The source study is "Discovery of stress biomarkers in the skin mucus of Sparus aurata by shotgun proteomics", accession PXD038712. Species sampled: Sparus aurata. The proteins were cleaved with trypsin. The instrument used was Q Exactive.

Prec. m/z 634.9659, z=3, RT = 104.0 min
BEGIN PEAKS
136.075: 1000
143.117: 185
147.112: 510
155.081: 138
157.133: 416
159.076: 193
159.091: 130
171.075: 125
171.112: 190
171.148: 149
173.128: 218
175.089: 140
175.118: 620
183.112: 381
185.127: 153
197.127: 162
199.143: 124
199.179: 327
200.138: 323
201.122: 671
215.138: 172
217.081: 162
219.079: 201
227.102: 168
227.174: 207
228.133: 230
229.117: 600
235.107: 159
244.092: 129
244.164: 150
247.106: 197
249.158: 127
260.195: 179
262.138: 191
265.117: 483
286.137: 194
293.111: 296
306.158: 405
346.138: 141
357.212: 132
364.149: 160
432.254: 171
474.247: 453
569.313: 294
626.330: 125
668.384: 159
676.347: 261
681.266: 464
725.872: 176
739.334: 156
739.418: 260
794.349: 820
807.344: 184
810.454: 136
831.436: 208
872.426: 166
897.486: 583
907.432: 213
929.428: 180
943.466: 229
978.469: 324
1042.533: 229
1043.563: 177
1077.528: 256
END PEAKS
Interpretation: LDMSDEDSISAAVHAVSR, probable
Modified residues: none; Precursor mass error: -1.6 ppm; Matched intensity: 20%; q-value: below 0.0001; From protein: Zgc:158868 (zgc:158868, A0A671Y4L5); Position in protein: 64-81; Observed mass: 1901.876 Da
Assigned peaks: 175.118 -> y1; 432.254 -> y4; 569.313 -> y5; 668.384 -> y6; 739.418 -> y7; 810.454 -> y8; 897.486 -> y9; 229.117 -> b2; 201.122 -> a2